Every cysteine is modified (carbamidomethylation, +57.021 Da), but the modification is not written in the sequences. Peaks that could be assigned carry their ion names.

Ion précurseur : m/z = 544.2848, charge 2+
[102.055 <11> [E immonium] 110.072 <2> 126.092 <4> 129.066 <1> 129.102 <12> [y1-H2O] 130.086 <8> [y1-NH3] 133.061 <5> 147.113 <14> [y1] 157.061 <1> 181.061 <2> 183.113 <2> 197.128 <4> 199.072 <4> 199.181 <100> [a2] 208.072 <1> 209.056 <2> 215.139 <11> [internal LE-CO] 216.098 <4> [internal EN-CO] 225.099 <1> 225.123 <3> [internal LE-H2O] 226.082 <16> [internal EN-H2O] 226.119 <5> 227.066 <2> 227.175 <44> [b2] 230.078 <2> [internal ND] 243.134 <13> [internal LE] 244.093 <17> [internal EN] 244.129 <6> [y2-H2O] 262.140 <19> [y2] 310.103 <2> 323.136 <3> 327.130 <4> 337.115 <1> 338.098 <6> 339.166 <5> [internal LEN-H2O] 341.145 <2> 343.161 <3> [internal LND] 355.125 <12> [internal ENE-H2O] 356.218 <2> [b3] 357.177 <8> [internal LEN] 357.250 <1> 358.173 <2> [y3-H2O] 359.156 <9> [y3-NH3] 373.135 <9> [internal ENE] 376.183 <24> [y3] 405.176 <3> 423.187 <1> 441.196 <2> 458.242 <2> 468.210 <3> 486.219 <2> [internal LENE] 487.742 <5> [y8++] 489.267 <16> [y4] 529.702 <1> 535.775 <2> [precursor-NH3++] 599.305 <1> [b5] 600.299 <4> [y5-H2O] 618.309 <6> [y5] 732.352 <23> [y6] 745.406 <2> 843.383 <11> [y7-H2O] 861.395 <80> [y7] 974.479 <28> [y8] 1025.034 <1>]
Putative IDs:
#1 ILENELNDK: 99%
Chemical formula: C46H78N12O18 | Calculated mass: 1086.5557 Da | Matched intensity: 88% | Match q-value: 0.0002 | Order taken from the database: none

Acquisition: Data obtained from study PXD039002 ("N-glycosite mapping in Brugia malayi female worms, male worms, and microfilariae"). Species of origin: Brugia malayi. Recorded for this sample: material: whole worms; time: adult female; treatment: PNGase F deglycosylation in 18O water; extract: total tryptic peptides (no enrichment). The proteins had been digested by trypsin. The instrument was Q Exactive, and the fragmentation method was HCD.